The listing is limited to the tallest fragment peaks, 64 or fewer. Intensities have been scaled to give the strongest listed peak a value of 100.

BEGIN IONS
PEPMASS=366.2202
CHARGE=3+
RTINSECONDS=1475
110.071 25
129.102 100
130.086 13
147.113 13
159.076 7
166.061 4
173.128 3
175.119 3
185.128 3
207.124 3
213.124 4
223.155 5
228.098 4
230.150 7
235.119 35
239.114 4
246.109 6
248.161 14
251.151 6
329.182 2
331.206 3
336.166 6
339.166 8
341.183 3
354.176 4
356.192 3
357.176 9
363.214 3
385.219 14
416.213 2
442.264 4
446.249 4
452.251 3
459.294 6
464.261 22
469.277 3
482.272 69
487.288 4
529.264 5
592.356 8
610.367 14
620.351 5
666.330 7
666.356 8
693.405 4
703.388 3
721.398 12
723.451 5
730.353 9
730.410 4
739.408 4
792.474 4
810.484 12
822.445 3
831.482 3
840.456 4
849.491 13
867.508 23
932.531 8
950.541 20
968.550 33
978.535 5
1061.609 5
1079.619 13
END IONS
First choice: KTGSIKPHTK
Probability: 99%
Could also be: none in contention
Mass error: -1.2 ppm; Matched intensity: 78%; Cleavages seen: 9 of 9; Observed mass: 1095.639 Da; Cleavage: one end was not made by the enzyme; Order taken from the database: none
Peak annotations:
m/z 110.07: Imm-H
m/z 129.10: y1-18
m/z 130.09: y1-17
m/z 147.11: y1
m/z 159.08: int TG
m/z 207.12: int PH-28
m/z 213.12: b2-17
m/z 228.10: int TGS-18
m/z 230.15: b2
m/z 235.12: int PH
m/z 239.11: int HT
m/z 246.11: int TGS
m/z 248.16: y2
m/z 336.17: int PHT
m/z 356.19: b4-18
m/z 357.18: b4-17
m/z 363.21: int KPH
m/z 385.22: y3
m/z 459.29: a5
m/z 464.26: y4-18
m/z 469.28: b5-18
m/z 482.27: y4
m/z 487.29: b5
m/z 592.36: y5-18
m/z 610.37: y5
m/z 723.45: y6
m/z 792.47: y7-18
m/z 810.48: y7
m/z 831.48: b8-18
m/z 849.49: b8
m/z 867.51: y8
m/z 932.53: b9-18
m/z 950.54: b9
m/z 968.55: y9

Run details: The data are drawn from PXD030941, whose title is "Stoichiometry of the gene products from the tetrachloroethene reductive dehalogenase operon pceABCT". The enzyme used for digestion was trypsin. Spectra from Orbitrap Exploris 480.